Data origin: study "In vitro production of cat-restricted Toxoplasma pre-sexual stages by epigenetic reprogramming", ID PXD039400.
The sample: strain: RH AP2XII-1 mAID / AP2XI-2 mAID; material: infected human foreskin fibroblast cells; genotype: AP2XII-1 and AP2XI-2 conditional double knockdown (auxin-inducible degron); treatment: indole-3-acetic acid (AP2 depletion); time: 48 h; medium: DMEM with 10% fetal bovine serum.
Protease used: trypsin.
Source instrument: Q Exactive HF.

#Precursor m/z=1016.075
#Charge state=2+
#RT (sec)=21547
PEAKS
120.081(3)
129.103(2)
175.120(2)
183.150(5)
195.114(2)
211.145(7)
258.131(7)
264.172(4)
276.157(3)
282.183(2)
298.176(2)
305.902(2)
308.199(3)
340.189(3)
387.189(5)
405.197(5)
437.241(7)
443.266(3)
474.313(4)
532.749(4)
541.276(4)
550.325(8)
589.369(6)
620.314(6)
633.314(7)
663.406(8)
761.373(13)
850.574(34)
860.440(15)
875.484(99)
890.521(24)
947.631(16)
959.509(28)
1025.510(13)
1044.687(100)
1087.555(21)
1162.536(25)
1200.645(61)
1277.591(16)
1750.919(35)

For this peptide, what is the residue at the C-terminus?
Residue: lysine (K).

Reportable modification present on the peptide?
No.

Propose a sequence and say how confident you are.
1. LPAPPIELLQVVQEVEEK (firm)

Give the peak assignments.
129.103	y1-H2O
183.150	a2
195.114	int PP
211.145	b2
264.172	b3-H2O
276.157	y2
282.183	b3
308.199	int PPI
340.189	int PIE
387.189	y3-H2O
405.197	y3
437.241	int PPIE
550.325	int PPIEL
589.369	b6
633.314	y5
663.406	int PPIELL
761.373	y6
860.440	y7
875.484	y15 2+
959.509	y8
1087.555	y9
1200.645	y10

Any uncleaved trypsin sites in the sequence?
No missed sites.

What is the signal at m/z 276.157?
The signal at m/z 276.157 corresponds to y2, namely the last 2 residues (EK), charge 1+.

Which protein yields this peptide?
Down-regulated in metastasis protein (TGVEG_216210, V4Z8E2, Toxoplasma gondii), residues 1227 to 1244; the same sequence is also encoded elsewhere (other genes: 1).

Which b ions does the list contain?
b2, b3 and b6.